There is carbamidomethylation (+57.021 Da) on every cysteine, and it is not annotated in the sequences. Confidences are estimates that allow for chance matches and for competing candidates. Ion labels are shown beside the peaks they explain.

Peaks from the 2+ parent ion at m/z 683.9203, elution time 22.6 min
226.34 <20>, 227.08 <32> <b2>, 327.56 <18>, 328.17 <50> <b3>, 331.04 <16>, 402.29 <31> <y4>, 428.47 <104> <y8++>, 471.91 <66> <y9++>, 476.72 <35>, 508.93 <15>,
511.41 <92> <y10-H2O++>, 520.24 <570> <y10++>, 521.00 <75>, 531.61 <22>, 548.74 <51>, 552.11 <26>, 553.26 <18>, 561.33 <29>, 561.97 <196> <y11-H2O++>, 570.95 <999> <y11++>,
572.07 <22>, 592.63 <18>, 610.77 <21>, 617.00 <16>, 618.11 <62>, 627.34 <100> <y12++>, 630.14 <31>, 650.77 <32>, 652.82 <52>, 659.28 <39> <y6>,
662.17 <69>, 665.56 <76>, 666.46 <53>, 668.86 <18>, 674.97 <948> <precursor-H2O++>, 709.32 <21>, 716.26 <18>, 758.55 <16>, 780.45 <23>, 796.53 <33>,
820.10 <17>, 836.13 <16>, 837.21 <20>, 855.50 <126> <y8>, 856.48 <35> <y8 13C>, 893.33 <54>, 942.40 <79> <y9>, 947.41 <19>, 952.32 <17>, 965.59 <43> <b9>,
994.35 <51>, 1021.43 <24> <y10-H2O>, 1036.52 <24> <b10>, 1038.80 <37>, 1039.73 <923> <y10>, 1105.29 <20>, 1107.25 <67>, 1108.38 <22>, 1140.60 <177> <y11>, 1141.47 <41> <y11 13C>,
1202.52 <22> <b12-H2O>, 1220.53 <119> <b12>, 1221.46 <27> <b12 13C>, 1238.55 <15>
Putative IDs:
* ILTPSPVKEAALK | confident
Mods: none
Calculated mass: 1365.8232 Da
Matched intensity: 79%
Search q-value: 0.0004
Neutral mass: 1365.826 Da

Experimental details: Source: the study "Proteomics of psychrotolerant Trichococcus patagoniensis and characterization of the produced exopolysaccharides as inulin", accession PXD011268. This one is from Trichococcus patagoniensis. Digestion of the proteins employed trypsin. Mass spectrometer LTQ Orbitrap, fragmentation CID. Low-resolution MS/MS; allow 0.5 m/z on fragment masses.